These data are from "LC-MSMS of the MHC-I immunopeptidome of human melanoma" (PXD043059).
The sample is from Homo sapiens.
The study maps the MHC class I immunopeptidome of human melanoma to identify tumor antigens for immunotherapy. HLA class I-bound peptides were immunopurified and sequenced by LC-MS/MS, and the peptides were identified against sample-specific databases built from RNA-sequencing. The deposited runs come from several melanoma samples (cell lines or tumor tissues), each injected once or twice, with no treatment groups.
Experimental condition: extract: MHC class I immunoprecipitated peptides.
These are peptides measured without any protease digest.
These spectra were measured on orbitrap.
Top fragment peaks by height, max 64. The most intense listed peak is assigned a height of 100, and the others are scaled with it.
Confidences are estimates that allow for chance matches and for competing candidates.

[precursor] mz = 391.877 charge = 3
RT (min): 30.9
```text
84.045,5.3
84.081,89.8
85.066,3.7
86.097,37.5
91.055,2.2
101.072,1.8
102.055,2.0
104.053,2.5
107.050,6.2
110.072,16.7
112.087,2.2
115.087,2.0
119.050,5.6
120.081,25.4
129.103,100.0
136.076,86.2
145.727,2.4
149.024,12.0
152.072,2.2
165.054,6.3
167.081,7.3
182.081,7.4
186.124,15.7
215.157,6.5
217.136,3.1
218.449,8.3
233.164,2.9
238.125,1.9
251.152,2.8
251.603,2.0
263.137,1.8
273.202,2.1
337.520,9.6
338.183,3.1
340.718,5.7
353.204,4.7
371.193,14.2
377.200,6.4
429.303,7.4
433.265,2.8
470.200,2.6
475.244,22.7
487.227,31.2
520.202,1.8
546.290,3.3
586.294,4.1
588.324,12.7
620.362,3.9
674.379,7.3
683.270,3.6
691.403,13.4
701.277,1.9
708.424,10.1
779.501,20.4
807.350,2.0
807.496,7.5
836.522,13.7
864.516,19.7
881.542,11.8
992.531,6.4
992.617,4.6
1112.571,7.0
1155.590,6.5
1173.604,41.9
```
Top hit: RSQDVLHRY
Estimated probability: 99%
Theoretical neutral mass: 1172.6051 Da
From protein: Protein MON2 homolog (MON2, Q7Z3U7)
Location: 1614-1622
Precursor neutral mass: 1172.609 Da
Residues whose order the peaks leave open: R1-D4
Annotation: 136.076 is imm. Y | 86.097 is imm. L/I | 487.227 is b4 | 475.244 is y3 | 110.072 is imm. H | 588.324 is y4 | 182.081 is y1 | 992.531 is b8 | 84.045 is imm. Q-NH3 | 586.294 is b5 | 338.183 is y2 | 470.200 is b4-NH3 | 112.087 is imm. R-NH3 | 238.125 is y3++ | 101.072 is imm. Q